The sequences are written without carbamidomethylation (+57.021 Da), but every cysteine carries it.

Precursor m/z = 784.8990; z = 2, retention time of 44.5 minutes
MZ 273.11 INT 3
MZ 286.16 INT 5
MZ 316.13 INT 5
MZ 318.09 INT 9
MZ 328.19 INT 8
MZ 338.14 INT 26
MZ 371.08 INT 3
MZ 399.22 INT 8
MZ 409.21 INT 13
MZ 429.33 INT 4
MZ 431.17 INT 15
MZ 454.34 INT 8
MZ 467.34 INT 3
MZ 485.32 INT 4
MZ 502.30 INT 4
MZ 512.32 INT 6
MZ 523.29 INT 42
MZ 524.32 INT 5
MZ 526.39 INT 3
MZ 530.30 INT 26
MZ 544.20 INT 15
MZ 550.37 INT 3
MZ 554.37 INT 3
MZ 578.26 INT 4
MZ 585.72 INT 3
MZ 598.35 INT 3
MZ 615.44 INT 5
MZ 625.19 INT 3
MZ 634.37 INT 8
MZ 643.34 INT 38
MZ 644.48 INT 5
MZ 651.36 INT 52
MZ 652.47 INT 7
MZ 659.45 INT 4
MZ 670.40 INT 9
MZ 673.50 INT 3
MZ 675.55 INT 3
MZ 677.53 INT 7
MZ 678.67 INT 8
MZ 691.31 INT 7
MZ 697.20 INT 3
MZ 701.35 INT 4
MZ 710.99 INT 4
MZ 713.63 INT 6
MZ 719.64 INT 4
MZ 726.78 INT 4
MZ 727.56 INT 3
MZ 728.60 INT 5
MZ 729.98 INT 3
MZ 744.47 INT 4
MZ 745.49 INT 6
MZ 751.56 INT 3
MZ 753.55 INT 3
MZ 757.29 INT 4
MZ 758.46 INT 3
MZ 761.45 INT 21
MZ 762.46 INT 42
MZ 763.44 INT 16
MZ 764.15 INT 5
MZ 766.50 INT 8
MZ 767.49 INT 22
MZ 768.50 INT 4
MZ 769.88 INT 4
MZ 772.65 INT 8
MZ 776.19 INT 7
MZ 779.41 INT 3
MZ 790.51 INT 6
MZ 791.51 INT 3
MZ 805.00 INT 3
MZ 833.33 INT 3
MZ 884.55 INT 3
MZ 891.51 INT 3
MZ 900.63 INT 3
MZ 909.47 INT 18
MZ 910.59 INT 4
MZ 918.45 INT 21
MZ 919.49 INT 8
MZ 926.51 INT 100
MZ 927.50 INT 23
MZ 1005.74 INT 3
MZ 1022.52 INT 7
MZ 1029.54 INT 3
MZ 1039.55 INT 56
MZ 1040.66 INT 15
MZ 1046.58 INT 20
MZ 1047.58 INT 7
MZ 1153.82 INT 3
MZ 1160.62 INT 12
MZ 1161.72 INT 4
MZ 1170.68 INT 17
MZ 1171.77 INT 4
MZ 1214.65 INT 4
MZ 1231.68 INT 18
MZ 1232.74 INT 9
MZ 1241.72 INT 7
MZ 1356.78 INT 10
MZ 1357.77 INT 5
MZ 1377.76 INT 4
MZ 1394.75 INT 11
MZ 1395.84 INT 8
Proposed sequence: IVDAMLFQQNAYR (0.99)
Explained intensity: 71% | Backbone bonds with an ion: 11 of 12 | Organism: Trypanosoma brucei | Stretches of unproven order: I1-V2
Labelled peaks: 926.51: y7 | 1039.55: y8 | 651.36: y5 | 762.46: a7 or y6-NH3 | 523.29: y4 | 643.34: b6 | 338.14: y2 | 530.30: b5 | 927.50: y7 isotope | 761.45: y6-H2O | 918.45: b8 | 1046.58: b9 | 909.47: y7-NH3 | 1231.68: b11 | 1170.68: y9 | 1040.66: y8 isotope | 409.21: y3 | 1160.62: b10 | 1394.75: b12 | 1356.78: y11 | 1232.74: b11 isotope | 399.22: b4 | 634.37: y5-NH3 | 1395.84: b12 isotope | 328.19: b3 | 919.49: b8 isotope | 652.47: y5 isotope | 1022.52: y8-NH3 | 1047.58: b9 isotope | 1241.72: y10 | 790.51: b7 | 512.32: b5-H2O | 1357.77: y11 isotope | 644.48: b6 isotope | 524.32: y4 isotope | 1377.76: b12-NH3 | 1214.65: b11-NH3 | 910.59: y7-NH3 isotope | 1161.72: b10 isotope | 1171.77: y9 isotope | 502.30: a5 | 779.41: y6 | 1029.54: b9-NH3 | 791.51: b7 isotope

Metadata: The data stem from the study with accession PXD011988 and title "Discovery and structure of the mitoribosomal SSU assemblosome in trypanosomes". Species sampled: Trypanosoma brucei brucei TREU927. Reduction (TCEP), alkylation (iodoacetamide), Lys-C and trypsin digestion, Sep-Pak tC18 cleanup; LC-MS/MS on LTQ Orbitrap Elite, 120,000 resolution MS1, ion trap fragmentation. Recorded for this sample: strain: TREU927; material: affinity-purified mitoribosomal small subunit assembly intermediate. Protease used: trypsin. Tandem mass spectra were obtained on LTQ Orbitrap Elite. Low-resolution MS/MS; allow 0.5 m/z on fragment masses.